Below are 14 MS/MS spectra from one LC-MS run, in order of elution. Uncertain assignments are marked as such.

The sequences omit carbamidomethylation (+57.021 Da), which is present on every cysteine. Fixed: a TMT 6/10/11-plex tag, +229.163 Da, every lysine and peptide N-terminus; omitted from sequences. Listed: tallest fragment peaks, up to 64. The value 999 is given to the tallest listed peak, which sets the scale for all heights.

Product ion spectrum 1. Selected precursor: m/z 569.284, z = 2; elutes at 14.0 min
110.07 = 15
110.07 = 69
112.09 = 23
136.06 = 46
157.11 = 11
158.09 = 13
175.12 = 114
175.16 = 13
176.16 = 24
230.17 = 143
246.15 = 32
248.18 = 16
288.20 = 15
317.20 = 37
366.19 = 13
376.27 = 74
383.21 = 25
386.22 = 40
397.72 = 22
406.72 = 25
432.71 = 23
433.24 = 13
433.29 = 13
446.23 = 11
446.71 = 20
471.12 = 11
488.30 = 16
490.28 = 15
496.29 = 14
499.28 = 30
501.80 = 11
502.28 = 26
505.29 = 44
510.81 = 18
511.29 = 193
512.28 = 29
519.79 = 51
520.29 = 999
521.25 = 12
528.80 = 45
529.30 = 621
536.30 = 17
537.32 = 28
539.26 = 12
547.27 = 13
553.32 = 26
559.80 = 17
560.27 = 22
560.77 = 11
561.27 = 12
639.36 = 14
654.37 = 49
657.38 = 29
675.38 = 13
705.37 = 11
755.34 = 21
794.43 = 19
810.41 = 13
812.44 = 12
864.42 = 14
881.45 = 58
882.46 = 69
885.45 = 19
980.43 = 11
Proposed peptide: SS(+79.97)TGLHAR [90%] or S(+79.97)STGLHAR [5%]
Peak identities under the best match: 175.12: y1, 246.15: y2, 383.21: y3, 496.29: y4, 553.32: y5, 654.37: y6, 317.20: b1, 755.34: b5, 446.71: b6^2, 157.11: y1-H2O, 158.09: y1-NH3, 366.19: y3-NH3, 386.22: b2-H3PO4, 657.38: b5-H3PO4, 794.43: b6-H3PO4, 397.72: b6-H3PO4^2, 433.24: b7-H3PO4^2, 520.29: precursor-H3PO4^2, 560.27: precursor-H2O^2, 560.77: precursor-NH3^2, 110.07: imm(H), 112.09: imm(R-NH3), 230.17: whole tag, 561.27: precursor-NH3^2 M+1

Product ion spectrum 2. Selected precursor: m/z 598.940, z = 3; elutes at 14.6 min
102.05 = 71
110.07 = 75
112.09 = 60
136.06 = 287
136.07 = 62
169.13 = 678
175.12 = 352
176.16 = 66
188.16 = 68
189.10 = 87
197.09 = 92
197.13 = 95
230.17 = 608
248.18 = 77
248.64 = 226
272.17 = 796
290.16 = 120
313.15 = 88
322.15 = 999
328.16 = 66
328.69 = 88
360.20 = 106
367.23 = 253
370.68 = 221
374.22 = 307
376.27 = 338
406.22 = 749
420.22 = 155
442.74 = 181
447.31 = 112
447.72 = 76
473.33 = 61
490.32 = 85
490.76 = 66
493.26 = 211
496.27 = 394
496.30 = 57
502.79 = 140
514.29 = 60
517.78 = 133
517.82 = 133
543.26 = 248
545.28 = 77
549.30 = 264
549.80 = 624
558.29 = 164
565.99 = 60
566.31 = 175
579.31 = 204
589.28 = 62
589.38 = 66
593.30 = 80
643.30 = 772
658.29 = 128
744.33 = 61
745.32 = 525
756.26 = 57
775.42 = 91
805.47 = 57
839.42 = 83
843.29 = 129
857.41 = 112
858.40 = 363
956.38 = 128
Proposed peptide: HEM(+15.99)PVIS(+79.97)N(+0.98)NSANR [30%] or HEM(+15.99)PVIS(+79.97)NN(+0.98)SANR [5%] or HEM(+15.99)PVIS(+79.97)NNSAN(+0.98)R [5%] or another sequence or form [60%]
Peak identities under the best match: 175.12: y1, 360.20: y3, 843.29: y7, 956.38: y8, 367.23: b1, 496.27: b2, 248.64: b2^2, 643.30: b3, 322.15: b3^2, 370.68: b4^2, 839.42: b5, 420.22: b5^2, 543.26: y5-H2O, 658.29: y6-H2O, 745.32: y7-H3PO4, 858.40: y8-H3PO4, 579.31: b3-CH4SO, 313.15: b3-H2O^2, 775.42: b5-CH4SO, 102.05: imm(E), 110.07: imm(H), 112.09: imm(R-NH3), 230.17: whole tag

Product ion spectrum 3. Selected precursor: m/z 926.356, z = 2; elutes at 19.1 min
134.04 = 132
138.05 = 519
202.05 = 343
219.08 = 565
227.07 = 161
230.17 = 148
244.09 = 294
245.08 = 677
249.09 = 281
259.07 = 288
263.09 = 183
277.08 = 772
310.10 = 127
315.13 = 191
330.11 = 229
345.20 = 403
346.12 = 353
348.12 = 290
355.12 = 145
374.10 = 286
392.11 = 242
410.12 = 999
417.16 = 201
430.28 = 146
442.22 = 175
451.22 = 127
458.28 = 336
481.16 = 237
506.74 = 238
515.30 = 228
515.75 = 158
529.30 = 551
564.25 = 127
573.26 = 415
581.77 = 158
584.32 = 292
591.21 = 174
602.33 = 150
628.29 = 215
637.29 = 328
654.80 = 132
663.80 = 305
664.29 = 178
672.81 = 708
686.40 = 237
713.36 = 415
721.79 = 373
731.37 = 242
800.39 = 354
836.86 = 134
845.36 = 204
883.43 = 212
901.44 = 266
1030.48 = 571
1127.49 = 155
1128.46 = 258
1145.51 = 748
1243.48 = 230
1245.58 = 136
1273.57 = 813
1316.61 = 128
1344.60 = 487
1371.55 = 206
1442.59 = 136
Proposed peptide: DIGSES(+79.97)TEDQAM(+15.99)ED [90%] or DIGSEST(+79.97)EDQAM(+15.99)ED [5%]
Peak identities under the best match: 134.04: y1, 263.09: y2, 410.12: y3, 481.16: y4, 345.20: b1, 458.28: b2, 515.30: b3, 602.33: b4, 731.37: b5, 1128.46: b8, 1243.48: b9, 1371.55: b10, 1442.59: b11, 245.08: y2-H2O, 346.12: y3-CH4SO, 392.11: y3-H2O, 417.16: y4-CH4SO, 591.21: y5-H2O, 584.32: b4-H2O, 713.36: b5-H2O, 800.39: b6-H3PO4, 901.44: b7-H3PO4, 1030.48: b8-H3PO4, 1145.51: b9-H3PO4, 1273.57: b10-H3PO4, 1344.60: b11-H3PO4, 430.28: a2, 219.08: internal-AM(+15.99), 244.09: internal-DQ, 249.09: internal-M(+15.99)E-CO, 259.07: internal-M(+15.99)E-H2O, 277.08: internal-M(+15.99)E, 315.13: internal-DQA, 330.11: internal-AM(+15.99)E-H2O, 348.12: internal-AM(+15.99)E, 230.17: whole tag

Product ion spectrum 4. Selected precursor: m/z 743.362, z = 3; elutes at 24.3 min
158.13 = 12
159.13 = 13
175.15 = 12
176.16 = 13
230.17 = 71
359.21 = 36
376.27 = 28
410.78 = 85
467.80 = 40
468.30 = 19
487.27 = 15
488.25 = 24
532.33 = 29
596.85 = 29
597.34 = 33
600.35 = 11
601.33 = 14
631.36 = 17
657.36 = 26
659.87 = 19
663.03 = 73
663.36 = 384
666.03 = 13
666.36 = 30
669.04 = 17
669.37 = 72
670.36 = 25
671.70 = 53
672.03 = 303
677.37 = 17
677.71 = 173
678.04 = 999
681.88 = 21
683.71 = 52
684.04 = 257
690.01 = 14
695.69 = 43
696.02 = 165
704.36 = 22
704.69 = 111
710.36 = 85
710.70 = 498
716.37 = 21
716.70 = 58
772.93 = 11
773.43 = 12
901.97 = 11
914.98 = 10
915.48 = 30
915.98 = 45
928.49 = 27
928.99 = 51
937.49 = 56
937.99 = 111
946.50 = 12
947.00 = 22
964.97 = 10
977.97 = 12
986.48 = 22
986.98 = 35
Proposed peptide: EQLS(+79.97)TS(+79.97)EENSKK at M+1 [80%] or another sequence or form [20%]
Peak identities: 376.27: y1, 410.78: y3^2, 467.80: y4^2, 532.33: y5^2, 596.85: y6^2, 359.21: b1, 487.27: b2, 600.35: b3, 631.36: y7-H3PO4^2, 681.88: y8-H3PO4^2, 669.37: b4-H3PO4, 710.36: precursor-H3PO4^3, 230.17: whole tag, 710.70: precursor-H3PO4^3 M+1

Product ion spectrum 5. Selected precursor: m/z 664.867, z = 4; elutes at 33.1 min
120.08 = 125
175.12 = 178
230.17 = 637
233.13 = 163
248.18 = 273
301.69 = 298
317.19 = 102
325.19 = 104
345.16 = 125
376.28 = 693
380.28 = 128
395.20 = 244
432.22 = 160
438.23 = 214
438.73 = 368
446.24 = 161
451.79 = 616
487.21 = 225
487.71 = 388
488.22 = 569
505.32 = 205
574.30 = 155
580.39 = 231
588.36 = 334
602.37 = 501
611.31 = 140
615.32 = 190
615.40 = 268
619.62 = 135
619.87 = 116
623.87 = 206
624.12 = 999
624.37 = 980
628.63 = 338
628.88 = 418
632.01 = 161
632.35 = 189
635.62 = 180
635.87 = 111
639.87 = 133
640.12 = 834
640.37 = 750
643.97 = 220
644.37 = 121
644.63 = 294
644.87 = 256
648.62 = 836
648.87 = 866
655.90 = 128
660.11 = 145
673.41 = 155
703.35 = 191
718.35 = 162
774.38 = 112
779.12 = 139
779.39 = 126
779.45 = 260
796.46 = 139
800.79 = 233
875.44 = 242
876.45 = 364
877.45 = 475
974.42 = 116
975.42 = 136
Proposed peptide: unassigned

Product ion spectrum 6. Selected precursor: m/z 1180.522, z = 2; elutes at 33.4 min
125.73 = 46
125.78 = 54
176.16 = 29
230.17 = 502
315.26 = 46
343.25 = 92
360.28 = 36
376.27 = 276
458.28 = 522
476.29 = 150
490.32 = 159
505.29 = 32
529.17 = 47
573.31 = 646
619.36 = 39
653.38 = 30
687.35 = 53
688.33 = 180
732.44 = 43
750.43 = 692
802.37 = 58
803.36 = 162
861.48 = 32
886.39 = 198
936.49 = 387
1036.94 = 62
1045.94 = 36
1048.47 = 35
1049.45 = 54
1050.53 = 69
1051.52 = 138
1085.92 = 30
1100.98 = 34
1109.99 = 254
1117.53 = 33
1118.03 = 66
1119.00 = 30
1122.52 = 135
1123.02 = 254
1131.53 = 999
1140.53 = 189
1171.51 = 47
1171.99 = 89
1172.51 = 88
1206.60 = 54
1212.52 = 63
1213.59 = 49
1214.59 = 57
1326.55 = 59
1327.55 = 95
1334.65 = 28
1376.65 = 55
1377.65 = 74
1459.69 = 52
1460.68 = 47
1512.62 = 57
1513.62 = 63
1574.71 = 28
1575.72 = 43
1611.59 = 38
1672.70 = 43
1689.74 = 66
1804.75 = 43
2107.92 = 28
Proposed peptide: LDN(+0.98)DDT(+79.97)YYNGEPYNK [90%]
Peak identities: 376.27: y1, 490.32: y2, 653.38: y3, 750.43: y4, 936.49: y6, 1050.53: y7, 1213.59: y8, 1376.65: y9, 1672.70: y11, 343.25: b1, 458.28: b2, 573.31: b3, 688.33: b4, 803.36: b5, 1459.69: y10-H3PO4, 1574.71: y11-H3PO4, 1689.74: y12-H3PO4, 886.39: b6-H3PO4, 1049.45: b7-H3PO4, 1212.52: b8-H3PO4, 1326.55: b9-H3PO4, 1512.62: b11-H3PO4, 315.26: a1, 1131.53: precursor-H3PO4^2, 1171.51: precursor-H2O^2, 1171.99: precursor-NH3^2, 230.17: whole tag, 1214.59: y8 M+1, 1327.55: b9-H3PO4 M+1, 1377.65: y9 M+1, 1513.62: b11-H3PO4 M+1, 1575.72: y11-H3PO4 M+1

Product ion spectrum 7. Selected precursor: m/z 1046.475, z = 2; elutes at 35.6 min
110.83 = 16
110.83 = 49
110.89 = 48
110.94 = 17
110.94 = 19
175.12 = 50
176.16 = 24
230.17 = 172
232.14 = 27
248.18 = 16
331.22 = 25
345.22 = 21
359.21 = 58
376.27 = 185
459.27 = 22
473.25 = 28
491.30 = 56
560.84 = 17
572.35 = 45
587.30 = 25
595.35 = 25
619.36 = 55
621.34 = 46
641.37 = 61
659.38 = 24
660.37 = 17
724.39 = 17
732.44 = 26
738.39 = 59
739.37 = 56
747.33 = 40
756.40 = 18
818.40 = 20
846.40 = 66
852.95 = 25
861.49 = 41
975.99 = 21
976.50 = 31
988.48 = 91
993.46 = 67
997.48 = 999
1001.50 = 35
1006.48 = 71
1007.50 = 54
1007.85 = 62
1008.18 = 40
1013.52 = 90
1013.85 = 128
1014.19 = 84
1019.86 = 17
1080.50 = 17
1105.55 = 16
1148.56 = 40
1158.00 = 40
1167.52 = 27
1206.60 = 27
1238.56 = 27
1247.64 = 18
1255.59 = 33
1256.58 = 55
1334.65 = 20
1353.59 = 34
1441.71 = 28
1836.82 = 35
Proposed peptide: ENNCVFSSAN(+0.98)S(+79.97)INIGR [90%]
Peak identities: 175.12: y1, 232.14: y2, 345.22: y3, 459.27: y4, 572.35: y5, 359.21: b1, 473.25: b2, 587.30: b3, 747.33: b4, 846.40: b5, 993.46: b6, 1167.52: b8, 1238.56: b9, 1353.59: b10, 641.37: y6-H3PO4, 756.40: y7-H3PO4, 1001.50: y10-H3PO4, 1148.56: y11-H3PO4, 1247.64: y12-H3PO4, 331.22: a1, 818.40: a5, 997.48: precursor-H3PO4^2, 230.17: whole tag

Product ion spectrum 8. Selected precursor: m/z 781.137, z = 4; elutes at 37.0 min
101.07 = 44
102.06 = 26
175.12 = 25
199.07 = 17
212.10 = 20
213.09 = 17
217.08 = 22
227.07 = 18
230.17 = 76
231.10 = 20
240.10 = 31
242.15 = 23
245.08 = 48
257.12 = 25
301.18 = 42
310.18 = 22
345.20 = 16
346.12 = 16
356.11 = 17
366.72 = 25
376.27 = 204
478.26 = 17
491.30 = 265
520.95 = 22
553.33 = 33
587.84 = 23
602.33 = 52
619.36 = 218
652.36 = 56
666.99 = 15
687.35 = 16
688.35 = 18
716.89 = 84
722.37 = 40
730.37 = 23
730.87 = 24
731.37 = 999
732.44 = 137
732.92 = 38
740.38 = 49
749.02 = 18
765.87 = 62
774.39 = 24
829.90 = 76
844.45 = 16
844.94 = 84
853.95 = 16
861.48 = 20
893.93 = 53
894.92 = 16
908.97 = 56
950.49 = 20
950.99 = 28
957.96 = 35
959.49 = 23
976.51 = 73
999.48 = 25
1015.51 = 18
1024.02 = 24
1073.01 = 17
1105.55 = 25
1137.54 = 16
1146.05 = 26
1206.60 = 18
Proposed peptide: IEKFQ(+0.98)S(+79.97)EEQQQTEDELQDK at M+1 [90%]
Peak identities: 376.27: y1, 491.30: y2, 619.36: y3, 310.18: y3^2, 732.44: y4, 366.72: y4^2, 861.48: y5, 976.51: y6, 1105.55: y7, 1206.60: y8, 553.33: b5^2, 765.87: b8^2, 829.90: b9^2, 893.93: b10^2, 957.96: b11^2, 1073.01: b13^2, 602.33: y3-NH3, 301.18: y3-H2O^2, 959.49: y6-NH3, 587.84: b6-H3PO4^2, 652.36: b7-H3PO4^2, 716.89: b8-H3PO4^2, 844.94: b10-H3PO4^2, 908.97: b11-H3PO4^2, 999.48: b12-H2O^2, 1024.02: b13-H3PO4^2, 1146.05: b15-H3PO4^2, 213.09: internal-TE-H2O, 217.08: internal-ED-CO, 227.07: internal-ED-H2O, 231.10: internal-TE, 242.15: internal-LQ, 245.08: internal-ED, 257.12: internal-QQ, 346.12: internal-TED, 101.07: imm(Q), 102.06: imm(E), 230.17: whole tag

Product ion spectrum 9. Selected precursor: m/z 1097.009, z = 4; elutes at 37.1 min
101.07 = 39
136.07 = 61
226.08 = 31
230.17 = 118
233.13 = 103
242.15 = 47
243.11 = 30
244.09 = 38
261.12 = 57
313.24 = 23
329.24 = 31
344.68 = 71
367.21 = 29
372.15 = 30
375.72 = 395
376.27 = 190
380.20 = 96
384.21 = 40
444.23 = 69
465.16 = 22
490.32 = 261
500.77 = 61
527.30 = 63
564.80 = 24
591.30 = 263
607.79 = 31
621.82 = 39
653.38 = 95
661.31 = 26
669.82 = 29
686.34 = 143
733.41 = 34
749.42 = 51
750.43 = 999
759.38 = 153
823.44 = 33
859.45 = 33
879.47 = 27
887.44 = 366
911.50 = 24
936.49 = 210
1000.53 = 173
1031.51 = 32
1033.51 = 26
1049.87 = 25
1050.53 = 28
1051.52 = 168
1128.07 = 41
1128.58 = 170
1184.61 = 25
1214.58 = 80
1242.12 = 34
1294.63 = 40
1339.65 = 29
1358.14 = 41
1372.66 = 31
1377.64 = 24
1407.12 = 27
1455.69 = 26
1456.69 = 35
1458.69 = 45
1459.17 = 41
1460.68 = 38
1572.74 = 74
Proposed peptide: VM(+15.99)DPAQIQNESNPNNKLDNDDT(+79.97)YYN(+0.98)GEPYNK [90%]
Peak identities: 376.27: y1, 490.32: y2, 653.38: y3, 750.43: y4, 375.72: y4^2, 879.47: y5, 936.49: y6, 1051.52: y7, 1214.58: y8, 607.79: y8^2, 1377.64: y9, 1407.12: y19^2, 329.24: b1, 591.30: b3, 759.38: b5, 887.44: b6, 1000.53: b7, 1128.58: b8, 1458.69: b11, 1572.74: b12, 1128.07: b16^2, 1184.61: b17^2, 1242.12: b18^2, 733.41: y4-NH3, 367.21: y4-NH3^2, 1033.51: y7-H2O, 1460.68: y10-H3PO4, 1358.14: y19-H3PO4^2, 527.30: b3-CH4SO, 823.44: b6-CH4SO, 1455.69: b22-H3PO4^2, 859.45: a6, 226.08: internal-NE-H2O, 233.13: internal-PY-CO, 242.15: internal-QI, 243.11: internal-QN, 244.09: internal-NE, 261.12: internal-PY, 372.15: internal-QNE, 465.16: internal-YN(+0.98)GE, 911.50: internal-PNNKLD, 101.07: imm(Q), 136.07: imm(Y), 230.17: whole tag

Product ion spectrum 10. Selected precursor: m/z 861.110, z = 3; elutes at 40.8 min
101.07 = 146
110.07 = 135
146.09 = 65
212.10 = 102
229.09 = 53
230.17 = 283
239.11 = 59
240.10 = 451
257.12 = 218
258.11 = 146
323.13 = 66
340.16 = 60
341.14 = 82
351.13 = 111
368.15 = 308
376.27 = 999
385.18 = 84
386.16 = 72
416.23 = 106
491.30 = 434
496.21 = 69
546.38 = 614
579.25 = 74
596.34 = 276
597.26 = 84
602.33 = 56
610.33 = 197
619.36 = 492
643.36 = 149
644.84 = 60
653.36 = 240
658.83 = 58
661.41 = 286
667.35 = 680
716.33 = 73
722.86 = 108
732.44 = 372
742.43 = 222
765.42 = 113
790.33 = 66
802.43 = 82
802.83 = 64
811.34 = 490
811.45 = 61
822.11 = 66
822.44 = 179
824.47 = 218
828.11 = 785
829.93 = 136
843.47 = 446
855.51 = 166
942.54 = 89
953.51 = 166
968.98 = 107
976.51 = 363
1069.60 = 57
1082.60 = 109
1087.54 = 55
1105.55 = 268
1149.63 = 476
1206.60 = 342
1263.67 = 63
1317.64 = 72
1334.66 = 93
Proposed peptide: ADAGVVISAS(+79.97)HNPVEYN(+0.98)GIK at M+1 [90%]
Peak identities: 376.27: y1, 546.38: y3, 661.41: y4, 824.47: y5, 953.51: y6, 1149.63: y8, 1263.67: y9, 416.23: b2, 643.36: b5, 742.43: b6, 855.51: b7, 942.54: b8, 1317.64: b11, 1082.60: b10-H3PO4, 610.33: b11-H3PO4^2, 667.35: b12-H3PO4^2, 765.42: b14-H3PO4^2, 829.93: b15-H3PO4^2, 968.98: b17-H3PO4^2, 828.11: precursor-H3PO4^3, 212.10: internal-NP, 110.07: imm(H), 230.17: whole tag

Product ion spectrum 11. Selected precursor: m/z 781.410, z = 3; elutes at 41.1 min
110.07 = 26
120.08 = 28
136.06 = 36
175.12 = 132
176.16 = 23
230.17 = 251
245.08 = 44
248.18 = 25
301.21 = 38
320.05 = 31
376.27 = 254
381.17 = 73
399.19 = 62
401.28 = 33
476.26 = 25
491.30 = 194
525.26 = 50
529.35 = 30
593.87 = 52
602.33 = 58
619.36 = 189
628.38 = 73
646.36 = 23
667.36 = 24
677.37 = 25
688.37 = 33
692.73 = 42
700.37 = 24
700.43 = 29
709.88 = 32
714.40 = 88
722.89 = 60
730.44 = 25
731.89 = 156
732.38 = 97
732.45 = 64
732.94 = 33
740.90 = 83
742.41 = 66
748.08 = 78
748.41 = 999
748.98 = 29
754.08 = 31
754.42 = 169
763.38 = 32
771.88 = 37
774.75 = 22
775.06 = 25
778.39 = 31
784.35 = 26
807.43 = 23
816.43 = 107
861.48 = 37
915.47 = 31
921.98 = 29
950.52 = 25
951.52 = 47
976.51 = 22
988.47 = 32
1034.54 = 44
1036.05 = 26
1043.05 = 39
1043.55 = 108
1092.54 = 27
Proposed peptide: ALSEAN(+0.98)GDS(+79.97)EKAVEILR at M+1 [90%]
Peak identities: 175.12: y1, 401.28: y3, 700.43: y6, 529.35: y7^2, 593.87: y8^2, 677.37: y9^2, 763.38: y11^2, 301.21: b1, 816.43: b6, 988.47: b8, 628.38: y9-H3PO4^2, 714.40: y11-H3PO4^2, 807.43: y13-H3PO4^2, 915.47: y15-H3PO4^2, 921.98: b14-H3PO4^2, 748.41: precursor-H3PO4^3, 775.06: precursor-H2O^3, 230.17: whole tag

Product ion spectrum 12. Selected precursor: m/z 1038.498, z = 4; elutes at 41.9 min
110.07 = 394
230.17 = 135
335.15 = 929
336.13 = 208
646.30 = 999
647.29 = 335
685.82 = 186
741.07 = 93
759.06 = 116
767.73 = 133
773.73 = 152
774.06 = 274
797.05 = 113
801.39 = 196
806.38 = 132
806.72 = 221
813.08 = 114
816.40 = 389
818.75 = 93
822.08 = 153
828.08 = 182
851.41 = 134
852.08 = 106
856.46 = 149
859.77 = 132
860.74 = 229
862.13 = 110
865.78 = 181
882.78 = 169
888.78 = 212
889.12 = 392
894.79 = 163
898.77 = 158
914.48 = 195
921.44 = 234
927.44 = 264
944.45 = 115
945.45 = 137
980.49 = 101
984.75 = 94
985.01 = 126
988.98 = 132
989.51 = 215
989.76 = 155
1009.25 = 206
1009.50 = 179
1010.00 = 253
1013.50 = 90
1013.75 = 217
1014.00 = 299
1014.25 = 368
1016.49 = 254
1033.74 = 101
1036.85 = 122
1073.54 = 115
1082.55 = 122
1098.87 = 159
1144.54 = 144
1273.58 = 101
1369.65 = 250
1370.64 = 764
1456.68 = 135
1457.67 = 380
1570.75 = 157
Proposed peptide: ASNESTIT(+79.97)T(+79.97)TNKVVGSAHYLSPEQAQ(+0.98)GIPVDCR at M+1 [80%] or another sequence or form [20%]
Peak identities: 335.15: y2, 646.30: y5, 816.40: y7, 945.45: y8, 1016.49: y9, 1144.54: y10, 1273.58: y11, 1370.64: y12, 685.82: y12^2, 1457.67: y13, 1570.75: y14, 806.38: b18^3, 860.74: b19^3, 927.44: b21^3, 801.39: b6-H2O, 914.48: b7-H2O, 1013.75: precursor-H3PO4^4, 1033.74: precursor-H2O^4, 110.07: imm(H), 230.17: whole tag, 806.72: b18^3 M+1, 1014.00: precursor-H3PO4^4 M+1, 1014.25: precursor-H3PO4^4 M+2

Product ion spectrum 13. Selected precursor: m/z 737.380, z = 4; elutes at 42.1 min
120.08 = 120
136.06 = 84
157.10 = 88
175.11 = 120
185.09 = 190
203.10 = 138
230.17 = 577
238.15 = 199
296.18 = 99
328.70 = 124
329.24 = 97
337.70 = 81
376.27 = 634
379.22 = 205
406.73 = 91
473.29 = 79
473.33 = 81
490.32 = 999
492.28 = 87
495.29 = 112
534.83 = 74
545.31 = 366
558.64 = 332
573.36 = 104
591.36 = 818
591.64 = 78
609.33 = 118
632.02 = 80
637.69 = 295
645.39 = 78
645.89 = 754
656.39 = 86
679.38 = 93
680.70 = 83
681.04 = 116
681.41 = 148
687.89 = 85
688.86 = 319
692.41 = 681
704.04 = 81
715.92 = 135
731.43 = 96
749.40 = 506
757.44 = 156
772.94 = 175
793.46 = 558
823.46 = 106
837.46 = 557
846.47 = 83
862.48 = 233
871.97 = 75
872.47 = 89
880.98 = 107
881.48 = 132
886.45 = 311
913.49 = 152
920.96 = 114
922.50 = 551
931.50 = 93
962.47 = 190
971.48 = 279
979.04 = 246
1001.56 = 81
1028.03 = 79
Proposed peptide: VTDFGIAKAS(+79.97)NEST(+79.97)ITTTNK at M+1 [75%] or VTDFGIAKAS(+79.97)NES(+79.97)TITTTNK at M+1 [25%]
Peak identities under the best match: 376.27: y1, 490.32: y2, 591.36: y3, 296.18: y3^2, 692.41: y4, 793.46: y5, 329.24: b1, 545.31: b3, 749.40: b5, 862.48: b6, 645.89: b8^2, 681.41: b9^2, 886.45: b12^2, 473.29: y2-NH3, 573.36: y3-H2O, 337.70: y4-H2O^2, 495.29: y7-H3PO4^2, 715.92: b10-H3PO4^2, 772.94: b11-H3PO4^2, 837.46: b12-H3PO4^2, 880.98: b13-H3PO4^2, 920.96: b13-H2O^2, 971.48: b14-H3PO4^2, 1028.03: b15-H3PO4^2, 175.11: internal-TT-CO, 185.09: internal-TT-H2O, 203.10: internal-TT, 120.08: imm(F), 230.17: whole tag, 881.48: b13-H3PO4^2 M+1

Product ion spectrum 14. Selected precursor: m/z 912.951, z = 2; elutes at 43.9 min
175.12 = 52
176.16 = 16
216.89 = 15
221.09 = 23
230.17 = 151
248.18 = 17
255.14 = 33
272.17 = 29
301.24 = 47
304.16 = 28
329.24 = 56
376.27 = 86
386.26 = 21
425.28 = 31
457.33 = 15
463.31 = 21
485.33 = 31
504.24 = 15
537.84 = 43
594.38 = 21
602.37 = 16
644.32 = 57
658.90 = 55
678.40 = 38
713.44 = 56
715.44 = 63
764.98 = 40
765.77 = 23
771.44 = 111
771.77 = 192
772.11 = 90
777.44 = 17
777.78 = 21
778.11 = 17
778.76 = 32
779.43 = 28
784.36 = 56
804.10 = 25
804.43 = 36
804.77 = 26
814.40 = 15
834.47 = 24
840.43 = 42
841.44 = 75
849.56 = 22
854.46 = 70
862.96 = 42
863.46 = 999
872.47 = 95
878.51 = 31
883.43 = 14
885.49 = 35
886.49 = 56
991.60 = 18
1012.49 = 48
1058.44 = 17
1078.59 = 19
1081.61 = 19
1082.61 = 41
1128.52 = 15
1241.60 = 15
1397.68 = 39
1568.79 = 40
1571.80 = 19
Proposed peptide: VGVLDGDIT(+79.97)GPSMPR at M+2 [90%]
Peak identities: 175.12: y1, 272.17: y2, 644.32: y6, 329.24: b1, 386.26: b2, 485.33: b3, 713.44: b5, 885.49: b7, 255.14: y2-NH3, 840.43: y8-H3PO4, 1012.49: y10-H3PO4, 1081.61: b9-H3PO4, 301.24: a1, 457.33: a3, 862.96: precursor-H3PO4^2, 230.17: whole tag, 841.44: y8-H3PO4 M+1, 863.46: precursor-H3PO4^2 M+1, 886.49: b7 M+1, 1082.61: b9-H3PO4 M+1

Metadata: Organism(s): Clostridium acetobutylicum. Recorded for this sample: medium: P2 fermentation medium. enzyme=trypsin. How were the spectra acquired? On Q Exactive, using HCD.